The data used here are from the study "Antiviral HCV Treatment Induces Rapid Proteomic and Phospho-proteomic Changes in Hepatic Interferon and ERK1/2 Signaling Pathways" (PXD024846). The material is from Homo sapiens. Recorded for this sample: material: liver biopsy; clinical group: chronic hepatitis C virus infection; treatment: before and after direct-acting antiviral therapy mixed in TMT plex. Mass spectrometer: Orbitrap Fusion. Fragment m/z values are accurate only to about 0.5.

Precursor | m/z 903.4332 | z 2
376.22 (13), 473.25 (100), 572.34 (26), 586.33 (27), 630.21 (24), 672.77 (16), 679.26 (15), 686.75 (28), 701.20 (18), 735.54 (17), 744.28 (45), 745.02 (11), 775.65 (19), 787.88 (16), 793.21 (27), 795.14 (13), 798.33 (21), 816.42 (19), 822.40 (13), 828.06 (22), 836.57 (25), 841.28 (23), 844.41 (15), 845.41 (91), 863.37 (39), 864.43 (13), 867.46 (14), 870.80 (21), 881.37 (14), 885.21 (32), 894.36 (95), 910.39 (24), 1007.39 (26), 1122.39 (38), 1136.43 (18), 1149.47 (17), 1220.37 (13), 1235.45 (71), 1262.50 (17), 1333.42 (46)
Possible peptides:
  [+229.1629]-SEGS[+79.9663]EYEEIPK[+229.1629]	tentative
  [+229.1629]-SEGS[+79.9663]EYEELPK[+229.1629]	tentative
  [+229.1629]-S[+79.9663]EGSEYEEIPK[+229.1629]	speculative
Observed mass: 1804.852 Da
Identified fragments, taking the likeliest candidate: {"376.22": "y1", "473.25": "y2", "586.33": "y3", "701.20": "b5-H3PO4", "844.41": "y5", "894.36": "parent-H2O^2", "1007.39": "y6", "1122.39": "b8-H3PO4", "1136.43": "y7", "1220.37": "b8", "1235.45": "b9-H3PO4", "1262.50": "y9-H3PO4", "1333.42": "b9"}